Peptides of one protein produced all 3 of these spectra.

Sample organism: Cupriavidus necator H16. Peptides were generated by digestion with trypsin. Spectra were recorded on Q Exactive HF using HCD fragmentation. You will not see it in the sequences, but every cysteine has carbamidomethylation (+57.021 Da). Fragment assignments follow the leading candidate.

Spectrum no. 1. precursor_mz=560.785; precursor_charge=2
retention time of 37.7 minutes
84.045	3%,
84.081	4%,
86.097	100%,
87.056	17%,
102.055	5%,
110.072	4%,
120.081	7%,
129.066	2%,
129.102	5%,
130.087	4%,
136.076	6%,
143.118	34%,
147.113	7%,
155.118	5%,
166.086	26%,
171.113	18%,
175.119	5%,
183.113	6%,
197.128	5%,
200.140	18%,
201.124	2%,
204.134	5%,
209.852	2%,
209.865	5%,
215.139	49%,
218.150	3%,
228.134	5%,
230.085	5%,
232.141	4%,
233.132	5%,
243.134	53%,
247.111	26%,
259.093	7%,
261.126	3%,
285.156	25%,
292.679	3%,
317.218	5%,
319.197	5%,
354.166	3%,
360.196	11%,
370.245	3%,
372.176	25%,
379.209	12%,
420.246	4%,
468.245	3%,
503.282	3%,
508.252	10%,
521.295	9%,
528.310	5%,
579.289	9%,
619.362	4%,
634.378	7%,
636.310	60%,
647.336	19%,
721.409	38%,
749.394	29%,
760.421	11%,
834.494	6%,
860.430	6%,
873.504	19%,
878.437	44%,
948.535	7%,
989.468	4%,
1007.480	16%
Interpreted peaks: {"immonium L/I": 86.097, "y6": 636.310, "b2": 243.134, "a2": 215.139, "y8": 878.437, "y7": 749.394, "b3": 372.176, "y9": 1007.480, "y3": 379.209, "y4": 508.252, "y5": 579.289, "immonium F": 120.081, "int EE": 259.093, "y8-H2O": 860.430, "immonium E": 102.055, "y1": 175.119, "y2": 232.141, "y9-H2O": 989.468, "b3-H2O": 354.166, "immonium E-H2O": 84.045, "int GA": 129.066}
Assignment: IEELGAEFGR [99%]
Probable second peptide in the scan: GLNISITTTAK (2+, m/z 559.82): y1 147.113, b2 171.113, y2 218.150, b3 285.156, y3 319.197, y4 420.246, y5 521.295, y6 634.378, y7 721.409, y8 834.494, y9 948.535

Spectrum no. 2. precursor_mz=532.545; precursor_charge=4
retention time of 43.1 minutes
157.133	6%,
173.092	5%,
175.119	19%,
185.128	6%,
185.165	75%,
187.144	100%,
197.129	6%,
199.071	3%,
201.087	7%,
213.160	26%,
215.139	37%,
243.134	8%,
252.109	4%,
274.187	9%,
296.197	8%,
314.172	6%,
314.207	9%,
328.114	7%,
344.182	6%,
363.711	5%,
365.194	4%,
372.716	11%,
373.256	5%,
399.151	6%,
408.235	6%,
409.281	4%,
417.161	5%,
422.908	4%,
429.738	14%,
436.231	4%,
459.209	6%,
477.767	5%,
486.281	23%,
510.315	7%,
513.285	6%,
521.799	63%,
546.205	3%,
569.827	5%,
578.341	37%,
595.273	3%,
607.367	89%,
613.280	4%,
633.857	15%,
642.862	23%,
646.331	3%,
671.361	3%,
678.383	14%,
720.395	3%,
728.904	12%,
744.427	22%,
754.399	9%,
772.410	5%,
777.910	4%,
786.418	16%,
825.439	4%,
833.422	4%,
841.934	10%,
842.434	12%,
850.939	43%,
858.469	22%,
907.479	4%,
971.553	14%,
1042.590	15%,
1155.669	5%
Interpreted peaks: {"int IT-CO": 187.144, "y5": 607.367, "a2": 185.165, "y9^2": 521.799, "y15^2": 850.939, "int IT": 215.139, "y10^2": 578.341, "b2": 213.160, "y11^2": 642.862, "y8^2": 486.281, "y7": 858.469, "y6": 744.427, "y1": 175.119, "y14^2": 786.418, "y9": 1042.590, "y11-H2O^2": 633.857, "y12^2": 678.383, "y7^2": 429.738, "y8": 971.553, "y15-H2O^2 isotope": 842.434, "y13^2": 728.904, "y6^2": 372.716, "y15-H2O^2": 841.934, "b7-H2O": 754.399, "b3": 314.207, "y2": 274.187, "int IE": 243.134, "b3-H2O": 296.197, "y4": 510.315, "int AE": 201.087, "int LA": 185.128, "int TIE": 344.182, "y9-NH3^2": 513.285, "int LA-CO": 157.133, "int TIED": 459.209, "int IT-H2O": 197.129, "int AEL": 314.172, "y3": 373.256, "int TA": 173.092, "y10": 1155.669, "y10-NH3^2": 569.827, "int EDTA": 417.161, "b7": 772.410, "y8-NH3^2": 477.767, "b4-H2O": 409.281, "int NH": 252.109, "int ALNH": 436.231, "b8-H2O": 825.439, "y14-NH3^2": 777.910, "int LNH": 365.194, "y16^2": 907.479, "y13-NH3^2": 720.395, "b6": 671.361}
Assignment: VITIEDTAELALNHPHVVR [99%]

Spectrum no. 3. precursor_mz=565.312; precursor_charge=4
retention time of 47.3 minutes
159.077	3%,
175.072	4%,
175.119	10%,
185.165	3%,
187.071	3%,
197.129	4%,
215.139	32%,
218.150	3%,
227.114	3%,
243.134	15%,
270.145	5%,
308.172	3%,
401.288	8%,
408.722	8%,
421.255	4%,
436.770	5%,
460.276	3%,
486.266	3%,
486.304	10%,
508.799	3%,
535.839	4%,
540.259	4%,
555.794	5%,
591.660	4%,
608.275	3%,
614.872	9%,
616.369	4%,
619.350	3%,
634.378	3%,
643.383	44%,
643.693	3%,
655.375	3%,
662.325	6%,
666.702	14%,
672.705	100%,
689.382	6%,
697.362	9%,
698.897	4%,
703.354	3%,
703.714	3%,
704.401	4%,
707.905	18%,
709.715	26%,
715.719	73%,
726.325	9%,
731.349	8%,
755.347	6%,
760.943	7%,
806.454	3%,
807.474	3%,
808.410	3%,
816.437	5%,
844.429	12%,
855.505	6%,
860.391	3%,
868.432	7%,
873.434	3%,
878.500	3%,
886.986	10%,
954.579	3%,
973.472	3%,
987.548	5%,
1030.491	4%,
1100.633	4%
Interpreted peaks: {"y19^3": 672.705, "y20^3": 715.719, "y12^2": 643.383, "a2": 215.139, "y13^2": 707.905, "b2": 243.134, "b8": 844.429, "y1": 175.119, "y17^2": 886.986, "y8^2": 486.304, "y11^2": 614.872, "b7": 697.362, "y3": 401.288, "y7-NH3": 855.505, "a8": 816.437, "y7^2": 436.770, "y9^2": 535.839, "y13-H2O^2": 698.897, "y17^3": 591.660, "b10": 1030.491, "int EG": 187.071, "b9": 973.472, "int GT": 159.077, "b4": 486.266, "y18^3": 643.693, "y8-NH3": 954.579, "y12-H2O^2": 634.378}
Assignment: LESRPGGFEGTGVVSIRDLLR [99%]
Probable second peptide in the scan: SSLVAHLVAQTQLEAK (3+, m/z 565.65): b2 175.072, y2 218.150, y4 460.276, y6 689.382, b8 807.474, y9 987.548, y10 1100.633

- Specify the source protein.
  CpaF family protein (cpaF2, Q0K4T6).

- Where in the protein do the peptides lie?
  IEELGAEFGR (36-45), VITIEDTAELALNHPHVVR (245-263), LESRPGGFEGTGVVSIRDLLR (264-284).

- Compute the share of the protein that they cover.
  11% coverage, from 50 of 438 residues.